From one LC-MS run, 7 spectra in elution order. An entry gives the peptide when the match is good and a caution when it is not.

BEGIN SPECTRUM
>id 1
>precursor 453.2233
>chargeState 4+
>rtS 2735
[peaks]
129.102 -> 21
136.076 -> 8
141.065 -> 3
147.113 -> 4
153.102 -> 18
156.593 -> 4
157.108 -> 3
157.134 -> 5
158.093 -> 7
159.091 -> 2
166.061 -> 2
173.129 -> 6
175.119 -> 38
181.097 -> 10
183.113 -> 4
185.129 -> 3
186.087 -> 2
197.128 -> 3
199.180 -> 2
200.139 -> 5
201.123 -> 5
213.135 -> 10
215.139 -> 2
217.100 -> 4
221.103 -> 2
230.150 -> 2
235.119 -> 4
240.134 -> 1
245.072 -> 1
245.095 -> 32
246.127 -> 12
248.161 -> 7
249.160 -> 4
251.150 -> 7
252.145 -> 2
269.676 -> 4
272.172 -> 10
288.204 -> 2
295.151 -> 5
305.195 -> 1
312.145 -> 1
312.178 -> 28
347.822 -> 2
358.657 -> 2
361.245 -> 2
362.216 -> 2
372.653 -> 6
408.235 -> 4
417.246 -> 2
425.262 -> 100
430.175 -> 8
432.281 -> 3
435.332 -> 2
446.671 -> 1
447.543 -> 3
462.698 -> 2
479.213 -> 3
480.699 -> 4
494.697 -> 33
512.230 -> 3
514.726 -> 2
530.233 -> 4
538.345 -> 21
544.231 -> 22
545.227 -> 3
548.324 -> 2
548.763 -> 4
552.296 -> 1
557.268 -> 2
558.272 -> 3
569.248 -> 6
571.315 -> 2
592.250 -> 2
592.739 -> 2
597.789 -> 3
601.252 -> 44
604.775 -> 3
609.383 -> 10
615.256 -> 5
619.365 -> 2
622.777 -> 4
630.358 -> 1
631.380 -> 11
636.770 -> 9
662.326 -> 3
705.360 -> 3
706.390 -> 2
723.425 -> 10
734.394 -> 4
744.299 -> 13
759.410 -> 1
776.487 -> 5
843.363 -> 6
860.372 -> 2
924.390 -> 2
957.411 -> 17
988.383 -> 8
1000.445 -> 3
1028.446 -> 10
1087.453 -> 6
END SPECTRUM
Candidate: PM(+15.99)PMRDDEVNAILHR
ID confidence: 85%
Alternative assignments: P(+15.99)MPMRDDEVNAILHR (confidence 10%)
Interpreted peaks for the first candidate:
156.593: y2²⁺
157.108: y1-H2O
157.134: int AI-CO
158.093: y1-NH3
175.119: y1
181.097: b2-CH4SO
185.129: int AI
186.087: int NA
213.135: y3²⁺
217.100: a2
245.095: b2
251.150: int LH
269.676: y4²⁺
295.151: y2-NH3
305.195: y5²⁺
312.178: y2
362.216: y6²⁺
408.235: y3-NH3
425.262: y3
430.175: b7²⁺
494.697: b8²⁺
538.345: y4
544.231: b9²⁺
592.250: b10-H2O²⁺
592.739: b10-NH3²⁺
601.252: b10²⁺
609.383: y5
615.256: int PMRDD
636.770: b11²⁺
723.425: y6
744.299: int PMRDDE
924.390: b8-CH4SO
988.383: b8
1087.453: b9

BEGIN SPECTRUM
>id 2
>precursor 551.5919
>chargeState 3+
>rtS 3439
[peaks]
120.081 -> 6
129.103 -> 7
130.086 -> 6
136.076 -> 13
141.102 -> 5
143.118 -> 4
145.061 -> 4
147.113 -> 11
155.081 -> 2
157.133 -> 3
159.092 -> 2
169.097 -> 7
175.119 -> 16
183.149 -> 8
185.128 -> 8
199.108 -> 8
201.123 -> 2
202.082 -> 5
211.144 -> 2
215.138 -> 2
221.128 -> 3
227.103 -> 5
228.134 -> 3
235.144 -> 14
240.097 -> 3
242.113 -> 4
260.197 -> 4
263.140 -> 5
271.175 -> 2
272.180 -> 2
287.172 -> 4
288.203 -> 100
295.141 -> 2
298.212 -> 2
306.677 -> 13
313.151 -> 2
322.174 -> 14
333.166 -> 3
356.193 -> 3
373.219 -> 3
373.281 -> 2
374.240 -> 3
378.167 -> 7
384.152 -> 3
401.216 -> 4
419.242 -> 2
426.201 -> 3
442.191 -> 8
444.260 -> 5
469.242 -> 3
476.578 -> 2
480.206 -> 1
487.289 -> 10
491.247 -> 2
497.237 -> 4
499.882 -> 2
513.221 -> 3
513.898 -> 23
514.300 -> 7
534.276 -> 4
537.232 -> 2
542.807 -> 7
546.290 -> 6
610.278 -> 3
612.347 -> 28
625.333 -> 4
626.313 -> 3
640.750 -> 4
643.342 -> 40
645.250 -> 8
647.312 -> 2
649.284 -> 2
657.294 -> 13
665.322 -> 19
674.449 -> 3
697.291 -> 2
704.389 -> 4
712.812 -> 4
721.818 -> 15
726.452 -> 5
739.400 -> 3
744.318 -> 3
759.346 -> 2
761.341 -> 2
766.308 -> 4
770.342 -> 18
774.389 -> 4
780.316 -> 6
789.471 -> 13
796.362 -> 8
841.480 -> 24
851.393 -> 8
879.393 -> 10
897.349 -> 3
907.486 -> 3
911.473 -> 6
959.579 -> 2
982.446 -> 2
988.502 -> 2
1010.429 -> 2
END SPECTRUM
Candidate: LPEGTEMVMPGDNLK + a sodium ion in place of a proton (+21.982 Da) (site open)
ID confidence: 90%
Alternative assignments: none close
Interpreted peaks:
129.103: y1-H2O
130.086: y1-NH3
147.113: y1
183.149: a2
211.144: b2
260.197: y2
322.174: y6²⁺
374.240: y3
384.152: int PGDN
497.237: int PGDNL
513.898: y14³⁺
546.290: y5
625.333: y6-H2O
626.313: y6-NH3
643.342: y6
649.284: b6
657.294: y12²⁺
712.812: y13-H2O²⁺
721.818: y13²⁺
761.341: y14-H2O²⁺
770.342: y14²⁺
774.389: y7
780.316: b7
851.393: a8
879.393: b8
1010.429: b9

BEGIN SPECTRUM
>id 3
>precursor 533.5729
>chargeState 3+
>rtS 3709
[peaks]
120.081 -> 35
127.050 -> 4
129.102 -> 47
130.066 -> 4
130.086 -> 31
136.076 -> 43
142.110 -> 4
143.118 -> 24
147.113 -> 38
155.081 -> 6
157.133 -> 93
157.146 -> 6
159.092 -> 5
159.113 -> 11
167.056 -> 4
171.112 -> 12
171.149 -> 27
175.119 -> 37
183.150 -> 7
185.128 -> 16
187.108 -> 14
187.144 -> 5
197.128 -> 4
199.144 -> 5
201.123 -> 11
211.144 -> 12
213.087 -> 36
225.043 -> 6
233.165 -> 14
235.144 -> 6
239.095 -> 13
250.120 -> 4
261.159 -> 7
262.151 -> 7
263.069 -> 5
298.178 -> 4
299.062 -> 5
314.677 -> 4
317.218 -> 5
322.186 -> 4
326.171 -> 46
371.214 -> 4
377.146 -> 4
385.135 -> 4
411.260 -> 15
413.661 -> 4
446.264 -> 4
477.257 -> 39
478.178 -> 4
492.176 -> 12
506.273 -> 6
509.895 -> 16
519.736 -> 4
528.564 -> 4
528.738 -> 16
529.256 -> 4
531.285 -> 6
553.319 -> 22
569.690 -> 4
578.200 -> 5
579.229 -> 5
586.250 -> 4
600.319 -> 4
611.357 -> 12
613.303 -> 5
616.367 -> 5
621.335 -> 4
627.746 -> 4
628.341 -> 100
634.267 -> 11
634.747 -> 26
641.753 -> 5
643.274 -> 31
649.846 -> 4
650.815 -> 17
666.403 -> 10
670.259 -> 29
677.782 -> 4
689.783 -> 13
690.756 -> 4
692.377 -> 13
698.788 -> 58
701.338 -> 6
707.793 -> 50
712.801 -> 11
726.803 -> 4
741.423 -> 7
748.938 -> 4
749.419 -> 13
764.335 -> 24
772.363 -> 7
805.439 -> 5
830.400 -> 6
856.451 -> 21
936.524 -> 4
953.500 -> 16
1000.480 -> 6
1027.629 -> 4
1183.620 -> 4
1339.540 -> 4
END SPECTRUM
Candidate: ALENDAMAEAVEGIK, carrying a calcium ion in place of two protons (+37.947 Da) at an undetermined site
ID confidence: 90%
Alternative assignments: none close
Interpreted peaks:
129.102: y1-H2O
130.086: y1-NH3
147.113: y1
157.133: a2
159.113: y3²⁺
185.128: b2
317.218: y3
446.264: y4
509.895: y14³⁺
519.736: y10-H2O²⁺
528.738: y10²⁺
586.250: y11²⁺
616.367: y6
634.267: y12-H2O²⁺
643.274: y12²⁺
698.788: y13-H2O²⁺
707.793: y13²⁺
764.335: y14²⁺

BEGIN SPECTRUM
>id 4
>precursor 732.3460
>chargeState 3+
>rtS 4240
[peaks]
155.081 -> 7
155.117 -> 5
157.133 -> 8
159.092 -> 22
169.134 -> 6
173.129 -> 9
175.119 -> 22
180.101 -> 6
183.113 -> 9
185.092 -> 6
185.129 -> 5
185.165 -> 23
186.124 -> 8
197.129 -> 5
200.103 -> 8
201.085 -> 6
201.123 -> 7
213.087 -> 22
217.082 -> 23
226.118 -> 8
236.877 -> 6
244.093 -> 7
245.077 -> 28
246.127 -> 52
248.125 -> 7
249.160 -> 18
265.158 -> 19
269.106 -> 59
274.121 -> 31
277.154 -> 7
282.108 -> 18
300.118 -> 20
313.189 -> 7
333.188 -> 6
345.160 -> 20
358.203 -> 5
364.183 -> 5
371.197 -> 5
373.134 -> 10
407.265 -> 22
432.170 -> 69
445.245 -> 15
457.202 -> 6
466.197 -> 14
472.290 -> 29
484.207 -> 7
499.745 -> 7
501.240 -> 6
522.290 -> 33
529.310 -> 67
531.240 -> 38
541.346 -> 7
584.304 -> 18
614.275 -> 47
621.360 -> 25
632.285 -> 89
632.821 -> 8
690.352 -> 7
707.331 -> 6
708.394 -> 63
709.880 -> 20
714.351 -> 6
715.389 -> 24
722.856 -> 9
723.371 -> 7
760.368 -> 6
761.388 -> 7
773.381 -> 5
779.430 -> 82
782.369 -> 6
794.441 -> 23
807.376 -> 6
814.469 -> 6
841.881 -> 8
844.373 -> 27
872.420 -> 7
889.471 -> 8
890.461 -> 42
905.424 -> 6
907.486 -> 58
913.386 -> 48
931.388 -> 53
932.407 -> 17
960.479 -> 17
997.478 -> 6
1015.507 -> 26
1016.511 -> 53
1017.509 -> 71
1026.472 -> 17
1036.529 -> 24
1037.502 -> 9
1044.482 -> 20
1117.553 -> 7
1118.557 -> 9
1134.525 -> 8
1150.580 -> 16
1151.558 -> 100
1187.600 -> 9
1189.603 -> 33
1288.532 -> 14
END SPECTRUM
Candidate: MHYVTPDSLN(+0.98)EQASVDFLK
ID confidence: 98%
Alternative assignments: none close
Interpreted peaks:
173.129: int VT-CO
183.113: int VT-H2O
185.092: int PD-CO
200.103: int QA
201.123: int VT
213.087: int PD
217.082: int N(+0.98)E-CO
245.077: int N(+0.98)E
269.106: b2
282.108: int PDS-H2O
300.118: int PDS
373.134: int N(+0.98)EQ
407.265: y3
432.170: b3
445.245: y8-H2O²⁺
457.202: b8-H2O²⁺
466.197: b8²⁺
522.290: y4
531.240: b4
614.275: b5-H2O
621.360: y5
632.285: b5
632.821: y11²⁺
708.394: y6
773.381: y14-H2O²⁺
779.430: y7
782.369: y14²⁺
844.373: b7
889.471: y8-H2O
890.461: y8-NH3
907.486: y8
913.386: b8-H2O
931.388: b8
1026.472: b9-H2O
1036.529: y9
1044.482: b9
1134.525: y10-NH3
1151.558: y10
1288.532: b11

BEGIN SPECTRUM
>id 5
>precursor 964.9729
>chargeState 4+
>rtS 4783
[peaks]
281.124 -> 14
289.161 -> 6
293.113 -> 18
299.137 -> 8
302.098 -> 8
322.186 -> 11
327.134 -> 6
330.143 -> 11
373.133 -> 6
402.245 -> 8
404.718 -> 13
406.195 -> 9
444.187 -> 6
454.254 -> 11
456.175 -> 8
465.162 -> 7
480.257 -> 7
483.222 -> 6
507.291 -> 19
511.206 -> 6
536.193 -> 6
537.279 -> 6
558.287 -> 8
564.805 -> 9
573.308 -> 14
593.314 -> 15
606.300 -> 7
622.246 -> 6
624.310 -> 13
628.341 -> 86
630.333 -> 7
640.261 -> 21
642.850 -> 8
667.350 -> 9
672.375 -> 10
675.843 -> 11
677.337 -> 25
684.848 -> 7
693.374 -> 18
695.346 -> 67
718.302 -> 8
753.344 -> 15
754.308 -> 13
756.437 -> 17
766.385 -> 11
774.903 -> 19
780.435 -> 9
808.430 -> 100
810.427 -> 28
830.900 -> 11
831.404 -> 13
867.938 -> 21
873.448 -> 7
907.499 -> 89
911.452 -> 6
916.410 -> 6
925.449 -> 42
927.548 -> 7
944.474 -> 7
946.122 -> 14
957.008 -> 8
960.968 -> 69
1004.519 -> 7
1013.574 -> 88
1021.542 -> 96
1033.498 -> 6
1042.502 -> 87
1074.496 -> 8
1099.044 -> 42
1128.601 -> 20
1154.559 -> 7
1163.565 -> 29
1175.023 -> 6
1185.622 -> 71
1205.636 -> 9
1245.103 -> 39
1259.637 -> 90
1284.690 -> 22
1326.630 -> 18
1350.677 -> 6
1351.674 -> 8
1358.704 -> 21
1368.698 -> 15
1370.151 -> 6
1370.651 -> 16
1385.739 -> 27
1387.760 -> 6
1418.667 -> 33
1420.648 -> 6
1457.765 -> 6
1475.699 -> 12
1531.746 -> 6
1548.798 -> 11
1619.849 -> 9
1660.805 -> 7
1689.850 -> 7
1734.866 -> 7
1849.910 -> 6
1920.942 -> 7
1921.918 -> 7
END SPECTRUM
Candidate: LHASAGSALVNPSYYELYADDAYTVGN(+0.98)SGLKPEINR
ID confidence: 99%
Alternative assignments: none close
Interpreted peaks:
281.124: int NPS-H2O
289.161: y2
293.113: int YE
299.137: int NPS
302.098: int ADD
322.186: b3
327.134: int YY
373.133: int ADDA
402.245: y3
404.718: b9²⁺
406.195: int YEL
454.254: b10²⁺
456.175: int YYE
465.162: int YADD
480.257: b5
507.291: y9²⁺
537.279: b6
564.805: y10²⁺
593.314: y11²⁺
606.300: b7-H2O
624.310: b7
628.341: y5
640.261: int PSYYE
642.850: y12²⁺
667.350: a8
675.843: b14-H2O²⁺
677.337: b8-H2O
684.848: b14²⁺
693.374: y13²⁺
695.346: b8
753.344: int PSYYEL
756.437: y6
766.385: b15²⁺
774.903: y14²⁺
780.435: a9
808.430: b9
810.427: y15²⁺
830.900: b16²⁺
831.404: b16²⁺ isotope
867.938: y16²⁺
907.499: b10
925.449: y17²⁺
946.122: y25³⁺
960.968: y18²⁺
1004.519: b11-NH3
1013.574: y9
1021.542: b11
1033.498: y19-H2O²⁺
1042.502: y19²⁺
1099.044: y20²⁺
1128.601: y10
1154.559: y21-H2O²⁺
1163.565: y21²⁺
1185.622: y11
1205.636: b13
1245.103: y22²⁺
1284.690: y12
1326.630: y23²⁺
1350.677: b14-H2O
1351.674: b14-NH3
1368.698: b14
1370.151: y24²⁺
1370.651: y24²⁺ isotope
1385.739: y13
1418.667: y25²⁺
1475.699: y26²⁺
1531.746: b15
1548.798: y14
1619.849: y15
1660.805: b16
1734.866: y16
1849.910: y17
1920.942: y18

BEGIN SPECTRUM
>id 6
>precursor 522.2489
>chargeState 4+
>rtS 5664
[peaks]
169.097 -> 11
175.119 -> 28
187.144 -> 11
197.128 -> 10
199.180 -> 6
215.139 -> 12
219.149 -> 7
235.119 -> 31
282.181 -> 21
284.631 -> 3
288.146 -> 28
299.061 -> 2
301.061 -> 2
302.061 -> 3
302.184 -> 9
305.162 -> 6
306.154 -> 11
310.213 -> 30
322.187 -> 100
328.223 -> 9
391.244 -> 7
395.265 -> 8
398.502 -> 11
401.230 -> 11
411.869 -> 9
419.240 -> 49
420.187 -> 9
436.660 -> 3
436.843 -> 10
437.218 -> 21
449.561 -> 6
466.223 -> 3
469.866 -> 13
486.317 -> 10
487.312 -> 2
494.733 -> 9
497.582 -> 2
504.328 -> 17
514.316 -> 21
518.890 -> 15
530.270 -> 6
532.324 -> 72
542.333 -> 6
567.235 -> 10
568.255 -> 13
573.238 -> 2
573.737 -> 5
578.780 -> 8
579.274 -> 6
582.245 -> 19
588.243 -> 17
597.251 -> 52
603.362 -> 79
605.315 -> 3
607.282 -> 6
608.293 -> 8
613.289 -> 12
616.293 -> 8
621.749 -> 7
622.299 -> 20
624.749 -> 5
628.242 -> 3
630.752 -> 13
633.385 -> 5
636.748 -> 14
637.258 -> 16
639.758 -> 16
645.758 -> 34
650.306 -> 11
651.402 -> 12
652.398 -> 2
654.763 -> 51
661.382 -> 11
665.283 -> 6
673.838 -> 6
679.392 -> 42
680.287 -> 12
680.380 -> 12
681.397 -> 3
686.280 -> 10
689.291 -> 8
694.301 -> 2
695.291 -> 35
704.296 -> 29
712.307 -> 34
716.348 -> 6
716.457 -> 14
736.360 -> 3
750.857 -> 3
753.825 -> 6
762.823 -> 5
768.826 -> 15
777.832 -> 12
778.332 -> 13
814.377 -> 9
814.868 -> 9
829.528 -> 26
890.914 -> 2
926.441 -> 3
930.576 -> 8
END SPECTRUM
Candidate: HPALLFVDGVSSIGSMDFR plus a calcium ion in place of two protons (+37.947 Da), site not determined
ID confidence: 90%
Alternative assignments: none close
Interpreted peaks:
169.097: int PA
175.119: y1
235.119: b2
282.181: int PAL
284.631: y4²⁺
288.146: b3-H2O
305.162: y2-NH3
306.154: b3
322.187: y2
391.244: a4
395.265: int PALL
401.230: b4-H2O
419.240: b4
420.187: y3-NH3
437.218: y3
466.223: b8²⁺
494.733: b9²⁺
504.328: a5
514.316: b5-H2O
532.324: b5
542.333: int PALLF
568.255: y4
578.780: b11-H2O²⁺
622.299: b12-H2O²⁺
645.758: y12-H2O²⁺
651.402: a6
654.763: y12²⁺
661.382: b6-H2O
679.392: b6
694.301: y6-H2O
704.296: y13²⁺
712.307: y6
716.348: b14²⁺
750.857: b15-H2O²⁺
768.826: y14-H2O²⁺
777.832: y14²⁺
778.332: y14²⁺ isotope
890.914: y16²⁺
926.441: y17²⁺

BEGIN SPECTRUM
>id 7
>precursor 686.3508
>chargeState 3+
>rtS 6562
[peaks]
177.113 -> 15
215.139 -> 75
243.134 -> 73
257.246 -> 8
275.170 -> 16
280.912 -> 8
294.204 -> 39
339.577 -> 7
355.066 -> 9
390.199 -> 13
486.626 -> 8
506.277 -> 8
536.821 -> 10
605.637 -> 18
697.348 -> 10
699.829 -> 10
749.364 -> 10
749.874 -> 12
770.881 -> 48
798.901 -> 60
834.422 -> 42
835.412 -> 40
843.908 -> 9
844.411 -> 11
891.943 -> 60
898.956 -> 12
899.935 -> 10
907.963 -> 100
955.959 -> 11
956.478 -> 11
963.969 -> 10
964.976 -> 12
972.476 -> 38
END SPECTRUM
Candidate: none found

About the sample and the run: The biological material was derived from Paracoccus denitrificans SD1. Cell pellets lysed in detergent with heat and sonication, reduced (TCEP), alkylated (iodoacetamide), SP3 cleanup and tryptic digest, C18 desalting; nanoLC C18 reversed-phase, Orbitrap, data-independent acquisition. The sample: material: cells. Proteins were digested with trypsin. Instrument = Orbitrap Exploris 480; fragmentation = HCD.